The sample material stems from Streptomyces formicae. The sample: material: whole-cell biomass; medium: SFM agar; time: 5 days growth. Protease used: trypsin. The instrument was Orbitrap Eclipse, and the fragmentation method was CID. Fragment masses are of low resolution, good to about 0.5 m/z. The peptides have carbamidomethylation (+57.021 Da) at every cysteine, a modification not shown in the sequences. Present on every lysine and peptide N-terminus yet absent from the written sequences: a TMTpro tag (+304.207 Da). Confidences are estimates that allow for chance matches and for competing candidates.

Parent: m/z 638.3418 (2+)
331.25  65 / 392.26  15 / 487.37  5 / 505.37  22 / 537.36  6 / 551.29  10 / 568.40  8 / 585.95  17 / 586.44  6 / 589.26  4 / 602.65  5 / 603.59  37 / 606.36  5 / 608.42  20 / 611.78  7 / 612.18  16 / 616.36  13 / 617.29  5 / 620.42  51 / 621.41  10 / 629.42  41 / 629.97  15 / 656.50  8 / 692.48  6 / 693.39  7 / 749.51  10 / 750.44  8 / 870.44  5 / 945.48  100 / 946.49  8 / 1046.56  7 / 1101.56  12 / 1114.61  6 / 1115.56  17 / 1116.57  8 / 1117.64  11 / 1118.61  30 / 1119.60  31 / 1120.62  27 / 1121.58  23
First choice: TTWHDGVR, probability 95%
PTMs: only the fixed ones; Elemental formula: C50[13C]7H87N15[15N]2O16; Calculated monoisotopic mass: 1274.6692 Da; Source protein: Putative SimX4-like protein (KY5_6983, A0A291QJW6); Residues: 244-251; Precursor neutral mass: 1274.669 Da; Order not shown by the fragments: T2-W3, H4-D5, G6-V7
Assignments: 331.25 -> y3, 870.44 -> y7, 693.39 -> b3, 945.48 -> b5, 1101.56 -> b7, 551.29 -> b7++, 629.42 -> parent-H2O++, 946.49 -> b5 M+1